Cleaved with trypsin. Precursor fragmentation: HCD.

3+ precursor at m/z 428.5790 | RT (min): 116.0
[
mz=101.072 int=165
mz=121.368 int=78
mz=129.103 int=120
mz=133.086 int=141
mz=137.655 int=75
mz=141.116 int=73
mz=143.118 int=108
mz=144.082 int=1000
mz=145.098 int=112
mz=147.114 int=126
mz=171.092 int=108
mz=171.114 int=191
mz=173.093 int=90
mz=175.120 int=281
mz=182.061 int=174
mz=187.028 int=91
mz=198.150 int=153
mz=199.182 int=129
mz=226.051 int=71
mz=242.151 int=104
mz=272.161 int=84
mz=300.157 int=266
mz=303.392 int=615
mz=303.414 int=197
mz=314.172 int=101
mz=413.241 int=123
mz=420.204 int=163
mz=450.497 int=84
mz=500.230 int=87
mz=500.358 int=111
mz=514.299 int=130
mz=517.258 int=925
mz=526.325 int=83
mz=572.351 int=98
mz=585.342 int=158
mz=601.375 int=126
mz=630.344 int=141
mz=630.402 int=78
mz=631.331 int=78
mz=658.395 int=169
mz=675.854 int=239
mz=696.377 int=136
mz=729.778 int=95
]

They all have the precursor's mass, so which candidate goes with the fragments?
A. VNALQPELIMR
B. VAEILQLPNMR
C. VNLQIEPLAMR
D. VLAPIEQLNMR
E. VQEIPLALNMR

The peptide is VAEILQLPNMR (B). In terms of matched b and y ions, the counts are 1 for A, 8 for B, 1 for C, 2 for D and 2 for E.

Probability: 99%
Assignments: {"101.072": "imm(Q)", "143.118": "a(2)", "171.114": "b(2)", "175.120": "y(1)", "272.161": "a(3)", "300.157": "b(3)", "314.172": "internal-AEI", "413.241": "b(4)", "420.204": "y(3)", "500.230": "y(4)-NH3", "517.258": "y(4)", "526.325": "b(5)", "630.344": "y(5)"}